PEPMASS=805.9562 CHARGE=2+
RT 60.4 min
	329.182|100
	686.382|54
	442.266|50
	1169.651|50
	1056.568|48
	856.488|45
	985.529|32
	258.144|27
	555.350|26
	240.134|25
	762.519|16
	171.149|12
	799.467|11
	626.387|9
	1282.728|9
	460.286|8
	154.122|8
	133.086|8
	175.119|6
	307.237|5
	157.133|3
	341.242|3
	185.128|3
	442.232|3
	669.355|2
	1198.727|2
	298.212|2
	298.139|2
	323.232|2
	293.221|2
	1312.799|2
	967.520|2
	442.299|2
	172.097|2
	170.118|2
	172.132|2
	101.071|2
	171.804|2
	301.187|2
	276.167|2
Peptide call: [Carbamyl]-TIAIIAEGIPEALTR
ID confidence: high
Formula: C71H123N19O23
Intensity explained: 88%
Source protein: ATP-citrate synthase (Acly, Q91V92)
Location: 583-597
Protein's organism: Mus musculus
Observed mass: 1609.898 Da
Order not shown by the fragments: T1-I2, P10-E11, A12-L13
Explained peaks: 329.18 (b3) | 686.38 (y6) | 442.27 (b4) | 1169.65 (y11) | 1056.57 (y10) | 856.49 (y8) | 985.53 (y9) | 258.14 (b2) | 555.35 (b5) | 240.13 (b2-18) | 799.47 (y7) | 626.39 (b6) | 1282.73 (y12) | 460.29 (y4) | 175.12 (y1) | 157.13 (int(IA-28)) | 185.13 (int(IA)) | 669.36 (y6-17) | 298.21 (int(IAI)) | 298.14 (int(PEA)) | 967.52 (y9-18) | 301.19 (a3) | 276.17 (y2)

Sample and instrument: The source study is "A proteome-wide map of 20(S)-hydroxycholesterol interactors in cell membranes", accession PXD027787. The biological source of the sample is Mus musculus. Recorded for this sample: strain: NIH3T3; material: cell lysate; extract: biotinylated 20(S)-hydroxycholesterol probe pulldown. Digested with trypsin. Fragmentation: HCD.